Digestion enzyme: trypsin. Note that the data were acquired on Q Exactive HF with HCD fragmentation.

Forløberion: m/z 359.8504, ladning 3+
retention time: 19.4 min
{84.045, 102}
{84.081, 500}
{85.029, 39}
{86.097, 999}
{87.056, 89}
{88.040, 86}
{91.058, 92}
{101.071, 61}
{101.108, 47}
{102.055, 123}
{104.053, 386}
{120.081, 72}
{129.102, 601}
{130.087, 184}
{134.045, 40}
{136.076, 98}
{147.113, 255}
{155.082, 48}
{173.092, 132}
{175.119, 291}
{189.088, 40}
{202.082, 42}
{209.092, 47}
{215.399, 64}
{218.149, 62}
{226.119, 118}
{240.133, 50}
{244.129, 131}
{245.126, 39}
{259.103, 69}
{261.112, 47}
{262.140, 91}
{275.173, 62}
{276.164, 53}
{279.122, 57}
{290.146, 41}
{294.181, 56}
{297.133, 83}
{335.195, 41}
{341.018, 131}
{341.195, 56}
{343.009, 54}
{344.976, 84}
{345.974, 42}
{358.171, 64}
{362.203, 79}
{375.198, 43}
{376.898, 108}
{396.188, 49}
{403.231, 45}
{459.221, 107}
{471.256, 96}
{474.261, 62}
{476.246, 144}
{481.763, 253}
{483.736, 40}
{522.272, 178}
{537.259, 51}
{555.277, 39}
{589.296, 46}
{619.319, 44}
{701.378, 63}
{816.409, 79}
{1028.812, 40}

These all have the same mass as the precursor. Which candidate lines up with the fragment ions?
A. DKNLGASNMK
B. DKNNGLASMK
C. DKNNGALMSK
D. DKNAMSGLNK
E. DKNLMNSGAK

Choice E, DKNLMNSGAK. Matched b and y fragment ions: 5 for A, 4 for B, 4 for C, 4 for D and 9 for E.

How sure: 0.99
Fragment assignments:
- 84.081: imm. K-NH3
- 86.097: imm. L/I
- 87.056: imm. N
- 88.040: a1
- 101.108: imm. K
- 104.053: imm. M
- 129.102: y1-H2O
- 130.087: y1-NH3
- 147.113: y1
- 173.092: y4-NH3^2
- 202.082: NS internal
- 218.149: y2
- 226.119: b2-H2O
- 244.129: b2
- 259.103: NSG internal
- 275.173: y3
- 358.171: b3
- 362.203: y4
- 459.221: y5-NH3
- 471.256: b4
- 476.246: y5
- 481.763: y9^2
- 816.409: y8-H2O